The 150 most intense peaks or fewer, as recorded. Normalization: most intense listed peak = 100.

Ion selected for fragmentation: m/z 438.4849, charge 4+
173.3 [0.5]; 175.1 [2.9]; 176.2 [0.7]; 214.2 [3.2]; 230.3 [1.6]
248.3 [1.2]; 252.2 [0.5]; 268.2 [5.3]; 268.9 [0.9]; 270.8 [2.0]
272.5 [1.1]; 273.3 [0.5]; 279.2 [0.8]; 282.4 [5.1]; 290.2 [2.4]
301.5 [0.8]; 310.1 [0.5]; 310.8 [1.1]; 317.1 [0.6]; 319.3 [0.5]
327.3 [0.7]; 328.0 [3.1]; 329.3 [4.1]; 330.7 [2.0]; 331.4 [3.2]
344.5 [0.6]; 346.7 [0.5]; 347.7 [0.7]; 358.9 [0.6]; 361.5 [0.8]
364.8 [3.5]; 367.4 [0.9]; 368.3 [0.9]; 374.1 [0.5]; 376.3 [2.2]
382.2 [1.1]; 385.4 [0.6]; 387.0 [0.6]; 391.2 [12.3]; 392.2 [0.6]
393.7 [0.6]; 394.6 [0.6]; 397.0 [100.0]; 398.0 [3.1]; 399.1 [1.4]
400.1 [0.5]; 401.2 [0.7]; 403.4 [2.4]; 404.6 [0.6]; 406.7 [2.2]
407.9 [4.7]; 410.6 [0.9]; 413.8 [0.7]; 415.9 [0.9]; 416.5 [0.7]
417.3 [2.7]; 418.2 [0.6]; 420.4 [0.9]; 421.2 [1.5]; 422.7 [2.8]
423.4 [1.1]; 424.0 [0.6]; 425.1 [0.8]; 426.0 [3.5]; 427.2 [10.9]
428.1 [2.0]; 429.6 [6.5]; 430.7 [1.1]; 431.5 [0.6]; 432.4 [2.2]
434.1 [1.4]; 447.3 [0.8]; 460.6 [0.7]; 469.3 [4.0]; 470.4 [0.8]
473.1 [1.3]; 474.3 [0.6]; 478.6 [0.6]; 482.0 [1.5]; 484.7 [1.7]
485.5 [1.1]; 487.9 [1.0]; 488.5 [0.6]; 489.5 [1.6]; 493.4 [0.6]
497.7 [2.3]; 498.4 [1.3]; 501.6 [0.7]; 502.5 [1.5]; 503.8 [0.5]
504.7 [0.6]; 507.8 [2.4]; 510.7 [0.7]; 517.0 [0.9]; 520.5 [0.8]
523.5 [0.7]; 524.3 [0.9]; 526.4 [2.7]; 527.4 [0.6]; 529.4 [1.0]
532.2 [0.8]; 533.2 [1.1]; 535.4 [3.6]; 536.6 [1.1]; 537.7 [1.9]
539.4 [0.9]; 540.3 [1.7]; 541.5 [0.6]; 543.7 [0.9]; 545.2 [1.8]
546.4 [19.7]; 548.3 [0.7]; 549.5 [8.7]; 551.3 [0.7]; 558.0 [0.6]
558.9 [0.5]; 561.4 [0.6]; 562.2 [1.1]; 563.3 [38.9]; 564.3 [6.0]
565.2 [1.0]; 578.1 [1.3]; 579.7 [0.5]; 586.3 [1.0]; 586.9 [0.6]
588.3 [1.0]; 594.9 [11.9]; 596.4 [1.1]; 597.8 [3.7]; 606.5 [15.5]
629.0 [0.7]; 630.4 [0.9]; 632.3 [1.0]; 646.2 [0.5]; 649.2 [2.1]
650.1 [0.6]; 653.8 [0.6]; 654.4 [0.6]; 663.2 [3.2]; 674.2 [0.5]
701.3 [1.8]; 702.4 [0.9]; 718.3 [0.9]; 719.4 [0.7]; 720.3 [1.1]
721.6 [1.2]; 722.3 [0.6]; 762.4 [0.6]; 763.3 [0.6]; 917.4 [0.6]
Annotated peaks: 175.1 is y1, 290.2 is y2, 427.2 is y3, 469.3 is y8^2+, 497.7 is y9^2+, 546.4 is y10^2+, 594.9 is y11^2+, 397.0 is y11^3+, 329.3 is b1, 563.3 is b3, 282.4 is b3^2+, 330.7 is b4^2+, 407.9 is b6^2+, 549.5 is b9^2+, 606.5 is b10^2+, 535.4 is a3, 391.2 is y11-18^3+ or y11-17^3+, 428.1 is y3 isotope, 564.3 is b3 isotope
Suggested sequence: (tmt)-VPHPPGPGENLHDR (confidence 99%)
Modified residues: a TMT 6/10/11-plex tag on the N-terminus
Chemical formula: C74[13C]4H120N23[15N]O22
Calculated monoisotopic mass: 1749.9114 Da
Precursor mass error: -0.5 ppm
Matched intensity: 62%
Observed mass: 1749.910 Da
Order not shown by the fragments: P2-H3, P7-E9

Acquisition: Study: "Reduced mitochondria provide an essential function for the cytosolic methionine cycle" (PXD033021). The sample material stems from Paratrimastix pyriformis. Conditions of this sample: material: cells; tmt channels: differential centrifugation subcellular fractions (LOPIT). Peptides were produced with trypsin as the protease. Spectra were recorded on Orbitrap Fusion using CID fragmentation. Expect fragment mass errors of up to 0.5 m/z.